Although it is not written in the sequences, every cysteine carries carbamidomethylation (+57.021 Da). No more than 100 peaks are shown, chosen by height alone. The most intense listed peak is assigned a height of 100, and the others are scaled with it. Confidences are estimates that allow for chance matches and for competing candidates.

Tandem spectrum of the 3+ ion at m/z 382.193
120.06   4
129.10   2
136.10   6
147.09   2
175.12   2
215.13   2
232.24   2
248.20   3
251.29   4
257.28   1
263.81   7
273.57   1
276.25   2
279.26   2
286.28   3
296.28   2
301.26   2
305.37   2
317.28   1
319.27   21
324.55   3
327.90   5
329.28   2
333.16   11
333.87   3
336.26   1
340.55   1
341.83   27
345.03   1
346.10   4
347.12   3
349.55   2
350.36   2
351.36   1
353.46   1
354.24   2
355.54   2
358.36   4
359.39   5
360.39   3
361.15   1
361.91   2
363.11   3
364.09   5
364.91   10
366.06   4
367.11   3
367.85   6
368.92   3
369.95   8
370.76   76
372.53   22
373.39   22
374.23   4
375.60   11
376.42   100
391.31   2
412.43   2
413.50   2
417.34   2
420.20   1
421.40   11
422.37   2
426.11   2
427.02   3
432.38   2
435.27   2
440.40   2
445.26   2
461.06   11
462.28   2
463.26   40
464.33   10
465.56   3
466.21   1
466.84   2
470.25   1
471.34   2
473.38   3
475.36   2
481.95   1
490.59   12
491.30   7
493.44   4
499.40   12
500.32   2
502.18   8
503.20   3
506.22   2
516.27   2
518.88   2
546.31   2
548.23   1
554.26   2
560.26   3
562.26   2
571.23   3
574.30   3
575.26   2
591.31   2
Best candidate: FKDYQSQTK (prob. 99%)
Mods: none | Formula: C51H77N13O17 | Monoisotopic mass: 1143.5560 Da | Backbone bonds with an ion: 4 of 8 | Protein match: LIM domain and actin-binding protein 1 (CGI_10012729, K1QT91) | Protein positions: 834-842 | Taxon: Magallana gigas | Neutral mass: 1143.557 Da | Order taken from the database: D3-Y4, S6-K9
Fragment ions: [(136.10, "imm Y"), (276.25, "b2"), (341.83, "b5^2+"), (463.26, "y4"), (464.33, "y4 13C"), (499.40, "y8^2+"), (554.26, "b4")]

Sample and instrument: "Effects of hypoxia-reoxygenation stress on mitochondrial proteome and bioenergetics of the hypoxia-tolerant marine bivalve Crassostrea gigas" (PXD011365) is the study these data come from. Material from Magallana gigas was analysed. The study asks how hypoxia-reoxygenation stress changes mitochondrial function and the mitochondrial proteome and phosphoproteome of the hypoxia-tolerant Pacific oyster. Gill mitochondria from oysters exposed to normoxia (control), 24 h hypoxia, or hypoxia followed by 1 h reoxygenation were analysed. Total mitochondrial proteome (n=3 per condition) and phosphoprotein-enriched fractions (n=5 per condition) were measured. Enzymatic digestion was performed using trypsin. Expect fragment mass errors of up to 0.5 m/z.